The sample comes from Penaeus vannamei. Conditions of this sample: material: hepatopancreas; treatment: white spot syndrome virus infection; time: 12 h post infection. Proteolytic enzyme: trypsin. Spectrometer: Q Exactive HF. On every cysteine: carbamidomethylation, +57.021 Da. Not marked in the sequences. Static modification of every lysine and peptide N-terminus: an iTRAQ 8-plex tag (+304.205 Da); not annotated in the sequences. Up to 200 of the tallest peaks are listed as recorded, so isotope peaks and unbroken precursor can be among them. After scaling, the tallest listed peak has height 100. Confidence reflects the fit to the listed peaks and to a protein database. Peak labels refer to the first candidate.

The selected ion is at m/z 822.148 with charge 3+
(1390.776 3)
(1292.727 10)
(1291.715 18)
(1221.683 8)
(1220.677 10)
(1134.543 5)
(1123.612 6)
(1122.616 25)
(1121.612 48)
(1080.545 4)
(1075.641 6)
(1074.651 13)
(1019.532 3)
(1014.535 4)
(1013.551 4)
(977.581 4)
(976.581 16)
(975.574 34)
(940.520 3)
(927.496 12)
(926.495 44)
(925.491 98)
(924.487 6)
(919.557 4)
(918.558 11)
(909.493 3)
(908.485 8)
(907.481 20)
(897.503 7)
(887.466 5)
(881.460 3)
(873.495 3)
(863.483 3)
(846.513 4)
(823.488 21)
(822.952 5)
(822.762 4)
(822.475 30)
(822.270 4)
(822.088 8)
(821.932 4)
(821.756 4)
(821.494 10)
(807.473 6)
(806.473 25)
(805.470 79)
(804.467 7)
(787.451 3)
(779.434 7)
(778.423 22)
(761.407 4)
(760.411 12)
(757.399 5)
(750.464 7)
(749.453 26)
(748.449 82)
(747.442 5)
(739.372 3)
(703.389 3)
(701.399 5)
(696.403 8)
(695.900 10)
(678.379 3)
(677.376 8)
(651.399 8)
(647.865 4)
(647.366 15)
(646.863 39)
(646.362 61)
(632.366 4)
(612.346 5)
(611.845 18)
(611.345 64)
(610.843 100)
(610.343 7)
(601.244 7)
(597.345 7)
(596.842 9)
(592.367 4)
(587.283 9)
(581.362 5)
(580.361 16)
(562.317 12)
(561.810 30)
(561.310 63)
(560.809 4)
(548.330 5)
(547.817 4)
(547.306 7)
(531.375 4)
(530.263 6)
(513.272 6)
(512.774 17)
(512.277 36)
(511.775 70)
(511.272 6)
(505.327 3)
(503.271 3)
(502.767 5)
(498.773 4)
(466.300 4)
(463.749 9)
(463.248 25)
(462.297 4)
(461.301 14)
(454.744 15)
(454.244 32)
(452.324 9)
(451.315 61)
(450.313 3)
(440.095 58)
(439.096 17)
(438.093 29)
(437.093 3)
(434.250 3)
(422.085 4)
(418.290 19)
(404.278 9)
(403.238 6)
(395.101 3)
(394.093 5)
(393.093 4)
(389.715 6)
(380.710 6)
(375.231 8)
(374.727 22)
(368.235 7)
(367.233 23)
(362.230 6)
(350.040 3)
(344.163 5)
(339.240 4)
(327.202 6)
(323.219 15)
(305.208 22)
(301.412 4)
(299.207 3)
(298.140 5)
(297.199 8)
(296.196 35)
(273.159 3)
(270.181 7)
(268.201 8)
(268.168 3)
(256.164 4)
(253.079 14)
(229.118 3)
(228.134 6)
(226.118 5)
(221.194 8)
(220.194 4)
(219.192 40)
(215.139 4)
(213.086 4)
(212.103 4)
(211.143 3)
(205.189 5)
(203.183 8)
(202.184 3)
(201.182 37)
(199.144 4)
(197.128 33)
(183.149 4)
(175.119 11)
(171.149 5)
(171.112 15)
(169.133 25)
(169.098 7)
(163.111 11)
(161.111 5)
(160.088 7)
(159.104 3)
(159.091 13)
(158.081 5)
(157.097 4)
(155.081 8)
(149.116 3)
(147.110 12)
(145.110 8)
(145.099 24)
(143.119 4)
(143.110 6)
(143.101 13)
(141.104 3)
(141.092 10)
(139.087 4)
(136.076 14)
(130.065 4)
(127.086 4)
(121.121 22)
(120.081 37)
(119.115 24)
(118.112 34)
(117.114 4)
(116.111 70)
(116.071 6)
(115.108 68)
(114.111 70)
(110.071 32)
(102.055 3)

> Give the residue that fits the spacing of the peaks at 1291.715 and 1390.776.
Delta = 99.061; match: valine (V) (residue mass 99.068).

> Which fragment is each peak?
451.315 (y1) | 580.361 (y2) | 651.399 (y3) | 748.449 (y4) | 374.727 (y4++) | 805.470 (y5) | 403.238 (y5++) | 918.558 (y6) | 975.574 (y7) | 1074.651 (y8) | 362.230 (b1) | 461.301 (b2) | 548.330 (b3) | 677.376 (b4) | 778.423 (b5) | 925.491 (b6) | 1121.612 (b8) | 1220.677 (b9) | 1291.715 (b10) | 1390.776 (b11) | 760.411 (b5-H2O) | 907.481 (b6-H2O) | 226.118 (internal GPA) | 228.134 (internal GLG) | 256.164 (internal VVG) | 270.181 (internal VVA) | 296.196 (internal PVV) | 298.140 (internal PAE) | 327.202 (internal AVVG) | 367.233 (internal PVVA) | 466.300 (internal PVVAV) | 102.055 (imm. E) | 114.111 (reporter ion) | 115.108 (reporter ion) | 116.111 (reporter ion) | 117.114 (reporter ion) | 118.112 (reporter ion) | 119.115 (reporter ion) | 121.121 (reporter ion) | 297.199 (internal PVV isotope) | 368.235 (internal PVVA isotope) | 375.231 (y4++ isotope) | 581.362 (y2 isotope) | 678.379 (b4 isotope) | 749.453 (y4 isotope) | 761.407 (b5-H2O isotope) | 806.473 (y5 isotope) | 807.473 (y5 2nd isotope) | 908.485 (b6-H2O isotope) | 909.493 (b6-H2O 2nd isotope) | 919.557 (y6 isotope) | 926.495 (b6 isotope) | 927.496 (b6 2nd isotope) | 976.581 (y7 isotope) | 977.581 (y7 2nd isotope) | 1122.616 (b8 isotope) | 1123.612 (b8 2nd isotope) | 1221.683 (b9 isotope) | 1292.727 (b10 isotope)

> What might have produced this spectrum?
GVSETFPVVAVVGLGPAEK
Conf.: near certain, 99%

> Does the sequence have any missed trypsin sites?
No.

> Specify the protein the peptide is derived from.
Cytosol aminopeptidase (C7M84_006856, A0A423TDZ4), residues 1714 to 1732 (other genes whose proteins hold it: 1).